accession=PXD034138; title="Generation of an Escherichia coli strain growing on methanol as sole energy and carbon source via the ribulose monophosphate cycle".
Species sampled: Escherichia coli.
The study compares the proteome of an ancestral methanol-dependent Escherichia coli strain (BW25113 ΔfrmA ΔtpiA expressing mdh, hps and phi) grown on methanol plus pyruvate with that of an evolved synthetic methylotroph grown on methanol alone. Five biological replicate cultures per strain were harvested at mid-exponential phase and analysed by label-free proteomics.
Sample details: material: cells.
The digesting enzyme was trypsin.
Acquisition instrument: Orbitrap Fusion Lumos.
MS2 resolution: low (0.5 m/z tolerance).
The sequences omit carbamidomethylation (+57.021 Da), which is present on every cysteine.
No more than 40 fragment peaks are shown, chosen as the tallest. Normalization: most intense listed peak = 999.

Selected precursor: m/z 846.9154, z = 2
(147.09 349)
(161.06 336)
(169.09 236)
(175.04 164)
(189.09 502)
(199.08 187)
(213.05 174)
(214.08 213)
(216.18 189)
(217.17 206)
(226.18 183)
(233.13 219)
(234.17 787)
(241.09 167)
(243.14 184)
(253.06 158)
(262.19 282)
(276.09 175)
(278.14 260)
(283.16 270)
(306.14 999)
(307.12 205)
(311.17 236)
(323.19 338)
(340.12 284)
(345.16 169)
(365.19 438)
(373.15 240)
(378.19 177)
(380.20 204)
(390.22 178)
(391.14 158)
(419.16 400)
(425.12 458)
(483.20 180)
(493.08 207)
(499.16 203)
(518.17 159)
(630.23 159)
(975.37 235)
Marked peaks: y1+ +K = 147.09, y2+ +S = 234.17, y3+ +M = 365.19, b2+ +GM = 189.09, y2-H2O+ = 216.18, y2-NH3+ = 217.17, b5-NH3+ = 499.16, a2+ = 161.06
Peptide: GMVNNKFNYFIMSK
Match confidence: very likely, 90%
Precursor error: -0.1 ppm | Share of listed intensity explained: 28% | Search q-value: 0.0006 | Source protein: Phosphoribosylaminoimidazole-succinocarboxamide synthase (purC, P0A7D9) | Protein positions: 47-60 | Observed mass: 1691.816 Da | Order taken from the database: G1-M2, V3-I11